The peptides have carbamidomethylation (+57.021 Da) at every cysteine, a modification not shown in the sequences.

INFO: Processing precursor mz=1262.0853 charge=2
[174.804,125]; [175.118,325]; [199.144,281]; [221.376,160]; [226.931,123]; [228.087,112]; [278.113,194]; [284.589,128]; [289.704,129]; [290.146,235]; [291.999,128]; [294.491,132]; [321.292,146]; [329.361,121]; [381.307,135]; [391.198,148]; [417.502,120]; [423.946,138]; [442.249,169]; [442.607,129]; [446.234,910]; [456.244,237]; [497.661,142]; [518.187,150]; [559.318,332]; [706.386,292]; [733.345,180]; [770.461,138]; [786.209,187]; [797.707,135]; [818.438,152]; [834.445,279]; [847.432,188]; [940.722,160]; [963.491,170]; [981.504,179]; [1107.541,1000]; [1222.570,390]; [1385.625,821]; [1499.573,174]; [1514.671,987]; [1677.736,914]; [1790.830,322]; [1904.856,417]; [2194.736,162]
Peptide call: VVAGEYNLYEYDGSEQFIGVDR
Confidence: 0.99
PTMs: none
Calculated monoisotopic mass: 2522.1601 Da
Backbone bonds with an ion: 16 of 21
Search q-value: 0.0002
Stretches of unproven order: A3-E5, G13-S14, G19-V20
Labelled peaks:
[174.804,125] [?]; [175.118,325] [y1]; [199.144,281] [b2]; [221.376,160] [?]; [226.931,123] [?]; [228.087,112] [?]; [278.113,194] [internal YN]; [284.589,128] [?]; [289.704,129] [?]; [290.146,235] [y2]; [291.999,128] [?]; [294.491,132] [?]; [321.292,146] [?]; [329.361,121] [?]; [381.307,135] [?]; [391.198,148] [internal YNL]; [417.502,120] [?]; [423.946,138] [?]; [442.249,169] [?]; [442.607,129] [?]; [446.234,910] [y4]; [456.244,237] [b5]; [497.661,142] [?]; [518.187,150] [?]; [559.318,332] [y5]; [706.386,292] [y6]; [733.345,180] [b7]; [770.461,138] [?]; [786.209,187] [?]; [797.707,135] [?]; [818.438,152] [?]; [834.445,279] [y7]; [847.432,188] [?]; [940.722,160] [?]; [963.491,170] [y8]; [981.504,179] [?]; [1107.541,1000] [y10]; [1222.570,390] [y11]; [1385.625,821] [y12]; [1499.573,174] [?]; [1514.671,987] [y13]; [1677.736,914] [y14]; [1790.830,322] [y15]; [1904.856,417] [y16]; [2194.736,162] [?]

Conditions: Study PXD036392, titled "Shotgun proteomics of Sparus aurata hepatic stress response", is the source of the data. Origin (species): Sparus aurata. The proteins underwent trypsin digestion. MS used: Q Exactive.